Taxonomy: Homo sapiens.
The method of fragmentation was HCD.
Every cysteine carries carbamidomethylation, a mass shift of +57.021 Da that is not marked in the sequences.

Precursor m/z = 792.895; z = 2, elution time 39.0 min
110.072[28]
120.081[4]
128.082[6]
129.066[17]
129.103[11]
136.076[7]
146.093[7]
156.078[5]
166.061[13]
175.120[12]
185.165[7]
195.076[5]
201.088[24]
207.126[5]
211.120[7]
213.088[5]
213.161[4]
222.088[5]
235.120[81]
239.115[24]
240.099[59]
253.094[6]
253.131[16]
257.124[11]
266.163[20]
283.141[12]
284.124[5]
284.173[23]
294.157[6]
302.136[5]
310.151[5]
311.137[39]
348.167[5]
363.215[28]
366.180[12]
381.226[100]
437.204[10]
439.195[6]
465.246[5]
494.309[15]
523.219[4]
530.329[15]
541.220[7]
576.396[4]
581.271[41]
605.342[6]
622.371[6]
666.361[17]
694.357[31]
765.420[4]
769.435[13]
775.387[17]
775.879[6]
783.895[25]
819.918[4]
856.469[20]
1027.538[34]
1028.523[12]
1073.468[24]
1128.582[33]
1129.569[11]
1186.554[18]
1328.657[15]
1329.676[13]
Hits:
1. QQAETGNSFQLPHK, probability 99%
Molecular formula: C68H105N21O23 | Monoisotopic mass: 1583.7692 Da | Share of listed intensity explained: 66% | Bonds covered: 9 of 13 | Organism: Homo sapiens | Order not shown by the fragments: A3-E4, G6-N7, H13-K14
Fragment assignments:
110.072[28] immonium H
120.081[4] immonium F
128.082[6] n/a
129.066[17] n/a
129.103[11] y1-H2O
136.076[7] n/a
146.093[7] n/a
156.078[5] n/a
166.061[13] n/a
175.120[12] n/a
185.165[7] n/a
195.076[5] n/a
201.088[24] int. AE
207.126[5] int. PH-CO
211.120[7] n/a
213.088[5] n/a
213.161[4] n/a
222.088[5] n/a
235.120[81] int. PH
239.115[24] b2-H2O
240.099[59] b2-NH3
253.094[6] n/a
253.131[16] n/a
257.124[11] b2
266.163[20] y2-H2O
283.141[12] n/a
284.124[5] int. AET-H2O
284.173[23] y2
294.157[6] n/a
302.136[5] int. AET
310.151[5] b3-H2O
311.137[39] b3-NH3
348.167[5] n/a
363.215[28] y3-H2O
366.180[12] n/a
381.226[100] y3
437.204[10] n/a
439.195[6] b4-H2O
465.246[5] n/a
494.309[15] y4
523.219[4] n/a
530.329[15] n/a
541.220[7] b5-NH3
576.396[4] n/a
581.271[41] n/a
605.342[6] y5-NH3
622.371[6] y5
666.361[17] n/a
694.357[31] n/a
765.420[4] n/a
769.435[13] y6
775.387[17] n/a
775.879[6] n/a
783.895[25] precursor-H2O(2+)
819.918[4] n/a
856.469[20] y7
1027.538[34] y9
1028.523[12] n/a
1073.468[24] b10-H2O
1128.582[33] y10
1129.569[11] n/a
1186.554[18] b11-H2O
1328.657[15] y12
1329.676[13] n/a